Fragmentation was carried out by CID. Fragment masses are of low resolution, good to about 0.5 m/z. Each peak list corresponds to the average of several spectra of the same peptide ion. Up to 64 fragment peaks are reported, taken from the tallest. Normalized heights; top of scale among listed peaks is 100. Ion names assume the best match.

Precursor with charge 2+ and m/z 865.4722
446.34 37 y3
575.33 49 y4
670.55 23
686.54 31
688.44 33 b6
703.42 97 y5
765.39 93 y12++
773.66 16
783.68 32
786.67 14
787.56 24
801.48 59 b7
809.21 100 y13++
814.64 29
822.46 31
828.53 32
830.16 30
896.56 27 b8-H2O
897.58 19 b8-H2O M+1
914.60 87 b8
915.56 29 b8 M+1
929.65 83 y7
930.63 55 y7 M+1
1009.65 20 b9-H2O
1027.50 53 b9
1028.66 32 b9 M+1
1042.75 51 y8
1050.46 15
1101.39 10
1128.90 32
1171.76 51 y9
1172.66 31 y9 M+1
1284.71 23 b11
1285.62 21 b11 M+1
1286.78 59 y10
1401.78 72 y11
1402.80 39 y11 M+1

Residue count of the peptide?
Residue count: 14.

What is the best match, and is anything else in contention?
{"LSKDDELLLQEWLK": "almost certain"}

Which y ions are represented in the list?
y3, y4, y5, y7, y8, y9, y10, y11, y12 and y13.

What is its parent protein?
Aminopeptidase N (M1AAP, O96935), residues 952 to 965.

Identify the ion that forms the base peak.
m/z 809.21 is assigned as y13++, that is, the last 13 residues (SKDDELLLQEWLK), charge 2+.

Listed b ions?
b6, b7, b8, b9 and b11.